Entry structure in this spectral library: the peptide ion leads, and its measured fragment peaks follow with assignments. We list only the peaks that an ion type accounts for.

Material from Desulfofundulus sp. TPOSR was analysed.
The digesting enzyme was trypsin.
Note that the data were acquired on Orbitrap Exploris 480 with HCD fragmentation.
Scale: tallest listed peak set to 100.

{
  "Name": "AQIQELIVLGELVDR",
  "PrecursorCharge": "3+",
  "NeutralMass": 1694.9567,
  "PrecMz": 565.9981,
  "peaks": [[102.056, 6.8, "imm(E)"], [171.114, 7.5, "int LG"], [175.120, 17.6, "y1"], [200.104, 9.3, "b2"], [389.216, 16.7, "y3"], [484.278, 7.2, "int IQEL"], [502.300, 16.8, "y4"], [570.291, 14.1, "b5"], [631.347, 7.5, "y5"], [683.381, 29.3, "b6"], [688.365, 100.0, "y6"], [796.460, 19.5, "b7"], [801.448, 42.2, "y7"], [900.517, 19.8, "y8"]]
}
Match confidence: 0.99